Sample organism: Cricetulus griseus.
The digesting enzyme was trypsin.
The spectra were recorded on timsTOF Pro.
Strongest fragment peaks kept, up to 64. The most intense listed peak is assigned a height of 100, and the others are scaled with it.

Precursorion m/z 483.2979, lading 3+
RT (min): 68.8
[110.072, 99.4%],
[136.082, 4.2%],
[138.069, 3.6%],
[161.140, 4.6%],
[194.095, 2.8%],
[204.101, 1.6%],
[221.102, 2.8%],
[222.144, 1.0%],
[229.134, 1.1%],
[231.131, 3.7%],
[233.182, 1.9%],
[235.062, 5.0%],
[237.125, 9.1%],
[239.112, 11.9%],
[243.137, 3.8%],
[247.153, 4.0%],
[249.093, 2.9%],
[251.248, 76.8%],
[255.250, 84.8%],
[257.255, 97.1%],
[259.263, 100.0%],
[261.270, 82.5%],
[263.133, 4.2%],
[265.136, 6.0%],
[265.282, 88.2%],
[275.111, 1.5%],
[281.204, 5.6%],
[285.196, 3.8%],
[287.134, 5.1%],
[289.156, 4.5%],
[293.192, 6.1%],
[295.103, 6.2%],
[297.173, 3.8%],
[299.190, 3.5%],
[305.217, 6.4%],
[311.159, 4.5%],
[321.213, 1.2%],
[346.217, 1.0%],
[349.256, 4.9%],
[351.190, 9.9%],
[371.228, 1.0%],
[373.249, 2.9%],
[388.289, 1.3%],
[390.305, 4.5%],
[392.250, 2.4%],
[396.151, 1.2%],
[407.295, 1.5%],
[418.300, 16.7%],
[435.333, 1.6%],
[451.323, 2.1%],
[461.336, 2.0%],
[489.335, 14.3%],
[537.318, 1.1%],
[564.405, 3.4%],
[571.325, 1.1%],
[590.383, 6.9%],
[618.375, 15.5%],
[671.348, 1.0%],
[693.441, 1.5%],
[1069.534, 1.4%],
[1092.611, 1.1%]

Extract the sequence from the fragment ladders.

Precursor record: m/z 483.2979 | charge 3+ | neutral mass 1446.872 Da.

From a start of water plus a proton (19.018), the y ions read from the C-terminal end:
y1 451.323: +432.305 = K(+304.21)
y2 564.405: +113.082 = L/I
y3 693.441: +129.036 = E
Between the last y ion and the whole peptide (MH+): 754.44 = a gap that this step does not resolve

From a start of one proton (1.007), the b ions read from the N-terminal end:
b1 418.300: +417.293 = L/I with the terminal +304.21
b2 489.335: +71.035 = A
b3 618.375: +129.040 = E

Across the two ladders, b 618.375 to the complement of y 693.441: 137.07 = H

The spectrum is assigned to [+304.2071]-IAEHELK[+304.2071], calculated mass 1446.869 Da. The masses do not tell L from I, so that choice is not read from the ladders.

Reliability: high, 95%
Explained peaks: 451.323 (y1), 564.405 (y2), 693.441 (y3), 418.300 (b1), 489.335 (b2), 618.375 (b3), 390.305 (a1), 461.336 (a2), 590.383 (a3), 110.072 (Imm-H), 305.217 (cleaved tag)